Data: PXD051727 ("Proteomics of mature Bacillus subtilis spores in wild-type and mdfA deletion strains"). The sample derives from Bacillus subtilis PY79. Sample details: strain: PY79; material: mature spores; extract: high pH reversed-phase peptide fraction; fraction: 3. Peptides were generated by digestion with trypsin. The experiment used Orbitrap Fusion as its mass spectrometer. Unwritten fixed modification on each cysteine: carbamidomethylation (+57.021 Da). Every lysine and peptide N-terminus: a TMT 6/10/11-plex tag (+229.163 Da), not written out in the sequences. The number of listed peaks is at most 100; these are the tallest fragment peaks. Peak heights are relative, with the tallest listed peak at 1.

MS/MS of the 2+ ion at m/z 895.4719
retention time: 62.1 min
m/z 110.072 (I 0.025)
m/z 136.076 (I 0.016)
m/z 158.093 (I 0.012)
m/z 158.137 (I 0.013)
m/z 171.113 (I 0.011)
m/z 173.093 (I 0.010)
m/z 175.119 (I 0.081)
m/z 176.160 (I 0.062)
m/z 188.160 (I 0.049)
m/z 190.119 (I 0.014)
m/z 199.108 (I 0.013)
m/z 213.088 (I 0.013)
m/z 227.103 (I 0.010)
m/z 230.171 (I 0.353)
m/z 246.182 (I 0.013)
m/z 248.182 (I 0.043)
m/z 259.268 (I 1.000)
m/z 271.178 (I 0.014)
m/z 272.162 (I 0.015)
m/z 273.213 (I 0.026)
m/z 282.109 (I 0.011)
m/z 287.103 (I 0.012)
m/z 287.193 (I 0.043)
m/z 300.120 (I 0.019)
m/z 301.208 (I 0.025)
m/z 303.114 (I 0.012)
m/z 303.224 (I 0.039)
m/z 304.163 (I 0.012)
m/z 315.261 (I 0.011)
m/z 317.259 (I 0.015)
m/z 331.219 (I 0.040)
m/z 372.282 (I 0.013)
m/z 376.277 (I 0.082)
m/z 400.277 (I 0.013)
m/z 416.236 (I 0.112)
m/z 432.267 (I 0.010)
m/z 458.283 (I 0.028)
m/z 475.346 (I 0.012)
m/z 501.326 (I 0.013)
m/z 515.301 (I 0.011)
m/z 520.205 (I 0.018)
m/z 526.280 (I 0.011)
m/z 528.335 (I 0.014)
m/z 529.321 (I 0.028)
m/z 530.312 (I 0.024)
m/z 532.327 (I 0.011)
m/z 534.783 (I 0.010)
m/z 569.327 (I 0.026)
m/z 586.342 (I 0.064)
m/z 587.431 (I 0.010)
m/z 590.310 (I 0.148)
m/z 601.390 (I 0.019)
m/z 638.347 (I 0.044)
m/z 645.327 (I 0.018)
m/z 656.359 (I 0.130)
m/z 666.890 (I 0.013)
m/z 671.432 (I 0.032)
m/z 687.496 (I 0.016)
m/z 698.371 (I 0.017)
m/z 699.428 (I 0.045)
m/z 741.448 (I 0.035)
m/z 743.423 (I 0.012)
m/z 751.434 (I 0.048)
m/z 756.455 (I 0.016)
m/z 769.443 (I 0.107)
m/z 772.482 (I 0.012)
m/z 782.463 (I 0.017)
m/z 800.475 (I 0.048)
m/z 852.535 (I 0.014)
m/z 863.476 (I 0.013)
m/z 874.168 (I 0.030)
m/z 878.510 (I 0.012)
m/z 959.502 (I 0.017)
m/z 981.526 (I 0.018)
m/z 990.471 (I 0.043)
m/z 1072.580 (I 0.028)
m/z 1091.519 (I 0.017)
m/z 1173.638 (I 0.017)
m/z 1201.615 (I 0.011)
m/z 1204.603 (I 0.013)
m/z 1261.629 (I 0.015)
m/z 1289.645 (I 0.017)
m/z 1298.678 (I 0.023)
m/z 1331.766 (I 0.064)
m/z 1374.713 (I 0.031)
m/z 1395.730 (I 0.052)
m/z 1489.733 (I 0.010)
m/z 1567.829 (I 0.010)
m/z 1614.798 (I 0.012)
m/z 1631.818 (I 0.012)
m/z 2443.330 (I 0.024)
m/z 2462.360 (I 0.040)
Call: ADLGLTPTSDGNMIR, probability 0.99
Modifications: only the fixed ones
Elemental formula: C72[13C]4H129N20[15N]O26S
Precursor mass error: +2.8 ppm
Intensity explained: 30%
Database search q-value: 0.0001
Taxon: Bacillus subtilis
Precursor neutral mass: 1788.929 Da
Peak assignments: 158.09 (y1-NH3), 175.12 (y1), 230.17 (tag ion), 271.18 (y2-NH3), 273.21 (a1), 301.21 (b1), 416.24 (b2), 501.33 (a3), 529.32 (b3), 586.34 (b4), 590.31 (y5), 671.43 (a5), 699.43 (b5), 772.48 (a6), 782.46 (b6-H2O), 800.48 (b6), 990.47 (y9), 1091.52 (y10), 1204.60 (y11), 1261.63 (y12), 1374.71 (y13), 1489.73 (y14)